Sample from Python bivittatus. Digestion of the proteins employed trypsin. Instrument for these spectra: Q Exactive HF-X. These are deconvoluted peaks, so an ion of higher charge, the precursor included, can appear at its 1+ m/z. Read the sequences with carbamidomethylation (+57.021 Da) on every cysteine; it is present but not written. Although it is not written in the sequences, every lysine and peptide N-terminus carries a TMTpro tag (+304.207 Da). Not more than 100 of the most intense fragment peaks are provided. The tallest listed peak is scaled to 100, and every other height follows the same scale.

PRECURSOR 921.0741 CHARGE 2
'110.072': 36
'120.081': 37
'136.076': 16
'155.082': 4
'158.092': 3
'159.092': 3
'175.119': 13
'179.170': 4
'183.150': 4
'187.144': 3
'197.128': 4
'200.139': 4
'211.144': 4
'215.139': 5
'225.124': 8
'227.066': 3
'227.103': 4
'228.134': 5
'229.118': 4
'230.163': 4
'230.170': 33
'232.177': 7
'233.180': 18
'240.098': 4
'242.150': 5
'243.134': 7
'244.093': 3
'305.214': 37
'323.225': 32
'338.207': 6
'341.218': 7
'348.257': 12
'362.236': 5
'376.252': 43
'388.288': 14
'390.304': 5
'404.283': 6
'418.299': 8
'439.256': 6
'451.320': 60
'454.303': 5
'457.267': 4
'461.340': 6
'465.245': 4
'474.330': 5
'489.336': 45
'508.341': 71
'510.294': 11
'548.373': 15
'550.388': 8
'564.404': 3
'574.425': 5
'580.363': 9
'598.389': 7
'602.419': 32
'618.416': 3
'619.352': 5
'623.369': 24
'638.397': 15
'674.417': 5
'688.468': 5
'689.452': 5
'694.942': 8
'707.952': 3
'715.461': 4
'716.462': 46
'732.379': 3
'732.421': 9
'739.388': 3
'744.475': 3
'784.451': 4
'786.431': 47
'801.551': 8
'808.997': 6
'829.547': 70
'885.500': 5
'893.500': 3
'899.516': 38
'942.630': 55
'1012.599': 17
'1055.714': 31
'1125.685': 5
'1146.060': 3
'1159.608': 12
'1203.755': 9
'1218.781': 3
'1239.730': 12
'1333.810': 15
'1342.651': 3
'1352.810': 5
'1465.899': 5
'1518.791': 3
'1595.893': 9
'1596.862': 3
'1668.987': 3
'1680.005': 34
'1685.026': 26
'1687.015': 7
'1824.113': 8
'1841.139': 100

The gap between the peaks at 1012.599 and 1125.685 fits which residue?
The gap equals 113.086 and corresponds to leucine or isoleucine (L/I), which has a residue mass of 113.084.

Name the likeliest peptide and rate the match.
ALLNLIIYN[+0.9840]GK
Confidence: almost certain

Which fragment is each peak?
m/z 136.076: imm Y
m/z 200.139: int. LN-CO
m/z 228.134: int. LN
m/z 305.214: tag ion
m/z 341.218: int. LLN
m/z 348.257: a1
m/z 376.252: b1
m/z 451.320: y1
m/z 454.303: int. LLNL
m/z 461.340: a2
m/z 489.336: b2
m/z 508.341: y2
m/z 574.425: a3
m/z 602.419: b3
m/z 623.369: y3
m/z 688.468: a4
m/z 716.462: b4
m/z 786.431: y4
m/z 801.551: a5
m/z 829.547: b5
m/z 899.516: y5
m/z 942.630: b6
m/z 1012.599: y6
m/z 1055.714: b7
m/z 1125.685: y7
m/z 1218.781: b8
m/z 1239.730: y8
m/z 1333.810: b9
m/z 1352.810: y9
m/z 1465.899: y10
m/z 1841.139: p

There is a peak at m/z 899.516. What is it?
The identity of the m/z 899.516 peak is y5: the last 5 residues (IYNGK), charge 1+.

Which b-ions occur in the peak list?
b1, b2, b3, b4, b5, b6, b7, b8 and b9.